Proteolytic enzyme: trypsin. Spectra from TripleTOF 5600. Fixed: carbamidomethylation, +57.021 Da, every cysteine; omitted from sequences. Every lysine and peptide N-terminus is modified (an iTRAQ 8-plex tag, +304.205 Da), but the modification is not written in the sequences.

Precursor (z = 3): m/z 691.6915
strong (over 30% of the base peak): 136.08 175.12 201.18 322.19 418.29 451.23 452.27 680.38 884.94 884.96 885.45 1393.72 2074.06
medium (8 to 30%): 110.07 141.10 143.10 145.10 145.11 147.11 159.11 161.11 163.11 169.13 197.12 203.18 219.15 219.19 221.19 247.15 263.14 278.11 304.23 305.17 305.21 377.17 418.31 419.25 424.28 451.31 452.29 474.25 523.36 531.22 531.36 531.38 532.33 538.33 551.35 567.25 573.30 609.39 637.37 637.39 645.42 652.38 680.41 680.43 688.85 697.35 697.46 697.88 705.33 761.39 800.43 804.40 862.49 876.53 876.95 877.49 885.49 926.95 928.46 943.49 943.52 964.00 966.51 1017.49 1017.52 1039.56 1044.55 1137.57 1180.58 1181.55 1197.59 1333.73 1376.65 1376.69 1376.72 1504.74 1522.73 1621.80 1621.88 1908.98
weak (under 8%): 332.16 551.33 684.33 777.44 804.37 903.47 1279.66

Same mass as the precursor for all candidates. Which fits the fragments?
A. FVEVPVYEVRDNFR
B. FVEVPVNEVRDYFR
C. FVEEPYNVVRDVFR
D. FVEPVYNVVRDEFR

D.

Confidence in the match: 99%
Marked peaks: immonium Y = 136.08, y1 = 175.12, y2-NH3 = 305.17, intact tag = 305.21, y2 = 322.19, y3 = 451.23, b1 = 452.29, a2 = 523.36, b2 = 551.35, internal PVYNV = 573.30, a3 = 652.38, y11-NH3(2+) = 688.85, y5-NH3 = 705.33, b4 = 777.44, y6-NH3 = 804.40, b5 = 876.53, y7-NH3 = 903.47, y8-NH3 = 1017.52, b6 = 1039.56, y9-NH3 = 1180.58, y9 = 1197.59, y10-NH3 = 1279.66, b9-H2O = 1333.73, y11-NH3 = 1376.69, y11 = 1393.72, y12-H2O = 1504.74, y12 = 1522.73, y13 = 1621.80